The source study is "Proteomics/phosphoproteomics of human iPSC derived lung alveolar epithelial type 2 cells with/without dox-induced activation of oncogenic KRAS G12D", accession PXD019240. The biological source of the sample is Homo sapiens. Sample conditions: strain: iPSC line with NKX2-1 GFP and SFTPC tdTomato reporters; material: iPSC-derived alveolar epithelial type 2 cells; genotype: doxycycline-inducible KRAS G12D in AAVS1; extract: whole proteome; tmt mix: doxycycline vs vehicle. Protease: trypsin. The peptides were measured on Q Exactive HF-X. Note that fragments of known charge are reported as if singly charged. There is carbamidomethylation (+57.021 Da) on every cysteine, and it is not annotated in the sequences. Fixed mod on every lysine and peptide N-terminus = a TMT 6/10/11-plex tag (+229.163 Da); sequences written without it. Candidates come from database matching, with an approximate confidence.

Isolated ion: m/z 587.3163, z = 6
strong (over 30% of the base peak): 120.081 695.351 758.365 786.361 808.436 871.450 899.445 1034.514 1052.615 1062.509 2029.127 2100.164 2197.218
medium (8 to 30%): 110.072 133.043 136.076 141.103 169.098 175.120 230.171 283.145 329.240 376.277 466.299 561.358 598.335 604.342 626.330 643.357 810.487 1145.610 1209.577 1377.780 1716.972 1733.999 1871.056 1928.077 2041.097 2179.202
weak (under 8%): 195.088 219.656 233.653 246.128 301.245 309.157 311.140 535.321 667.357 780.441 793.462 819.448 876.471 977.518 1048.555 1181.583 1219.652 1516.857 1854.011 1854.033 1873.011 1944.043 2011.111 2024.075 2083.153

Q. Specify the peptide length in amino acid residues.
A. 25 residues long.

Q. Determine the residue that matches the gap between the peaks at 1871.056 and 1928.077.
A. The two peaks differ by 57.021; this matches glycine (G), residue mass 57.021.

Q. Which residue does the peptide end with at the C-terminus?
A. Arginine [R].

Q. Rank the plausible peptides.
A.
1) VHCCLYFIPATGHSLRPLDIEFMKR (prob. 99%)

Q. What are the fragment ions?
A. 175.120: y1+, 810.487: y4+, 1052.615: y6+, 1377.780: y9+, 1733.999: y12+, 1871.056: y13+, 1928.077: y14+, 2029.127: y15+, 2100.164: y16+, 2197.218: y17+, 329.240: b1+, 466.299: b2+, 233.653: b2++, 626.330: b3+, 786.361: b4+, 899.445: b5+, 1062.509: b6+, 1209.577: b7+, 793.462: y4-NH3+, 1516.857: y10-NH3+, 1716.972: y12-NH3+, 1854.033: y13-NH3+, 2011.111: y15-H2O+, 2083.153: y16-NH3+, 2179.202: y17-H2O+, 301.245: a1+, 598.335: a3+, 758.365: a4+, 871.450: a5+, 1034.514: a6+, 1181.583: a7+, 141.103: internal-PA-CO, 169.098: internal-PA, 195.088: internal-GH, 283.145: internal-YF-CO, 311.140: internal-YF, 110.072: imm(H), 120.081: imm(F), 133.043: imm(C(cam)), 136.076: imm(Y), 230.171: whole tag

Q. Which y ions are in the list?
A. y1, y4, y6, y9, y12, y13, y14, y15, y16 and y17.

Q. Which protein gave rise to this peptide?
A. Septin-9 (SEPTIN9, Q9UHD8), residues 408 to 432.